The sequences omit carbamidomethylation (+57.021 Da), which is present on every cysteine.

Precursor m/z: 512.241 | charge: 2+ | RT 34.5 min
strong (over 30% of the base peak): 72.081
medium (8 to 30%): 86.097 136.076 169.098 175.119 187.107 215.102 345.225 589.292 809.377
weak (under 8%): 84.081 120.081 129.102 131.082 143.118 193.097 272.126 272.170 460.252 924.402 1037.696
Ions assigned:
ion	m/z
y1 +R	175.119
y3 +GL	345.225
y4 +D	460.252
y5 +E	589.292
y7 +GY	809.377
y8 +D	924.402
b2 +VD	215.102
b3 +G	272.126
a2	187.107
imm V	72.081
imm L/I	86.097
imm Y	136.076
Leading candidate: VDGYEDGLR, 0.99
Modified residues: none
Chemical formula: C43H66N12O17
Calculated mass: 1022.4669 Da
Explained intensity: 85%

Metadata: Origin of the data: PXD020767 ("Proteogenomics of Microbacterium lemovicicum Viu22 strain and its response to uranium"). The sample is from Microbacterium sp. LEw-1055. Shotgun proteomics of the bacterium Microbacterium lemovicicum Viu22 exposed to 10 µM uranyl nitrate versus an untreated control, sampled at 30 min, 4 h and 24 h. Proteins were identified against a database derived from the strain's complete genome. The sample was digested using trypsin. Analysis was carried out on Q Exactive HF.